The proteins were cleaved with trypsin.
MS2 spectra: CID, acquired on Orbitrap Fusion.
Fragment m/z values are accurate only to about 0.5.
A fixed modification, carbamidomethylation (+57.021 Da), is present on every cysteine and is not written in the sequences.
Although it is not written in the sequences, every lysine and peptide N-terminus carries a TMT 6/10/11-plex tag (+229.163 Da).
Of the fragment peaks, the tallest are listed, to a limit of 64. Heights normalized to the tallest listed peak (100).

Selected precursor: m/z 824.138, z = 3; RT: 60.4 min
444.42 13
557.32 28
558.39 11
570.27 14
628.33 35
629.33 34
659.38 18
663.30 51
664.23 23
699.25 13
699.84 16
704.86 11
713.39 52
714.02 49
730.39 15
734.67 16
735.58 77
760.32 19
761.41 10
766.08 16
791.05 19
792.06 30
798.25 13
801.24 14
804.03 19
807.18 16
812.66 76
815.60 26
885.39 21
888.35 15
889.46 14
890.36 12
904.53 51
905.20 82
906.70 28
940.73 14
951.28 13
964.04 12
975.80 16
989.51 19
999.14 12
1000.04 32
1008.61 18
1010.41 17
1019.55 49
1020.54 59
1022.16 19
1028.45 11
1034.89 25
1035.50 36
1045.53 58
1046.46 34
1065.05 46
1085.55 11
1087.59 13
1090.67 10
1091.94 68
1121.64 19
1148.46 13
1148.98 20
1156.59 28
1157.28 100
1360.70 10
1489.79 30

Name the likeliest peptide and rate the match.
1) LLNLEQAGKPVADAASMQR: 0.99

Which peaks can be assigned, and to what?
m/z 812.66: b5
m/z 1045.53: y10
m/z 713.39: b9(2+)
m/z 663.30: y6
m/z 904.53: b13(2+)
m/z 1019.55: b16(2+)
m/z 1065.05: y18(2+)
m/z 1046.46: y10 M+1
m/z 664.23: y6 M+1
m/z 1148.98: b18(2+)
m/z 760.32: y7-H2O
m/z 975.80: b15(2+)
m/z 766.08: y13(2+)
m/z 730.39: y12(2+)
m/z 570.27: b3
m/z 951.28: y16(2+)
m/z 761.41: y7-H2O M+1

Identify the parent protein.
Outer membrane protein assembly factor BamC (bamC, P0A903), residues 178 to 196.

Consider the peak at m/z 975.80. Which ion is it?
Identity of m/z 975.80: b15(2+) - the first 15 residues (LLNLEQAGKPVADAA), charge 2+.

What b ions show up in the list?
b3, b5, b9, b13, b15, b16 and b18.